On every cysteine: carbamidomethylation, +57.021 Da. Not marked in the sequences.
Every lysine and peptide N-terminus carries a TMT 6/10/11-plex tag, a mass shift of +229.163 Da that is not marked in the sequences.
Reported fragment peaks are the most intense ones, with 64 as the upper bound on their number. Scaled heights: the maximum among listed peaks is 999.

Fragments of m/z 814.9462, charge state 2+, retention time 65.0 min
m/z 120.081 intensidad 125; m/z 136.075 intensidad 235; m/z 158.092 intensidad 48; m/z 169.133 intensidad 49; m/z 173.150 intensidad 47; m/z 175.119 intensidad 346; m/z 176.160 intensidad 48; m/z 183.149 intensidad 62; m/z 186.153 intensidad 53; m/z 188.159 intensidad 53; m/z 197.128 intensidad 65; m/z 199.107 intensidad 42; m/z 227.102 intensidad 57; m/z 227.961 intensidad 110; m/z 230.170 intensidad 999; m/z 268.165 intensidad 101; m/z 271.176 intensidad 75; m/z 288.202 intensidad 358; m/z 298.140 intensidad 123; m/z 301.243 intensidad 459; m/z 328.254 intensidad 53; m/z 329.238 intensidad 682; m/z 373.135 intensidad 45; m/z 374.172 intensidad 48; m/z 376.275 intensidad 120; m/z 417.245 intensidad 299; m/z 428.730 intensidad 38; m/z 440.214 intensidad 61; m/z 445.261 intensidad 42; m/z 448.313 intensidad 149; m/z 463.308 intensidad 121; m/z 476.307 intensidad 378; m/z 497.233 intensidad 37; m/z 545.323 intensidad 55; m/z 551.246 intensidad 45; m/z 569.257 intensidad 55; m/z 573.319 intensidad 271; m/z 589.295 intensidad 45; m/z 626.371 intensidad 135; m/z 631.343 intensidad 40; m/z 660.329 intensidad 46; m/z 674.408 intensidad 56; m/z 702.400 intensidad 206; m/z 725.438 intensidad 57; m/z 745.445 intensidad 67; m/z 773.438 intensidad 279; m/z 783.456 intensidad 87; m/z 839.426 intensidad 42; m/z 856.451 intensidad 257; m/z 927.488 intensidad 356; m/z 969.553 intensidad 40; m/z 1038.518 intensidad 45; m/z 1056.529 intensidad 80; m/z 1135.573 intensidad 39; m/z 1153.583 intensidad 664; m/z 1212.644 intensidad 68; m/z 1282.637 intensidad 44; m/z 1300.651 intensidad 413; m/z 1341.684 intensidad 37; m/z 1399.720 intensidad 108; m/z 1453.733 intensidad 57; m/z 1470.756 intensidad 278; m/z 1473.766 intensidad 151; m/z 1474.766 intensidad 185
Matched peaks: 175.12 y1 | 288.20 y2 | 417.25 y3 | 589.30 y5 | 660.33 y6 | 856.45 y8 | 428.73 y8^2 | 927.49 y9 | 1056.53 y10 | 1153.58 y11 | 1300.65 y12 | 329.24 b1 | 476.31 b2 | 702.40 b4 | 773.44 b5 | 969.55 b7 | 1212.64 b10 | 1341.68 b11 | 158.09 y1-17 | 271.18 y2-17 | 839.43 y8-17 | 1038.52 y10-18 | 1135.57 y11-18 | 1282.64 y12-18 | 301.24 a1 | 448.31 a2 | 674.41 a4 | 745.45 a5 | 169.13 internal PV-28 | 197.13 internal PV | 199.11 internal PE-28 | 227.10 internal PE | 268.17 internal APV | 298.14 internal PEA | 373.14 internal AGDE | 374.17 internal FPE | 440.21 internal PVAGD | 569.26 internal PVAGDE | 120.08 F immonium | 230.17 intact tag
Top candidate: VFPEAPVAGDEIR [99%]
Elemental formula: C71[13C]4H118N17[15N]O22
Error: +0.4 ppm
Intensity explained: 75%
Backbone bonds with an ion: 10 of 12
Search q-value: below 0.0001
Measured neutral mass: 1627.878 Da

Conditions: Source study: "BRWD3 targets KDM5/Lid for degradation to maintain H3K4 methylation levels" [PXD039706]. Derived from Drosophila melanogaster. Sample conditions: material: embryos; time: 18-24 h after egg laying; extract: anti-HA immunoprecipitation; mixed conditions: BRWD3-HA IP and Oregon-R control IP, 3 replicates each. Digestion: trypsin. Peptides were fragmented with HCD and the spectra were recorded on Orbitrap Fusion.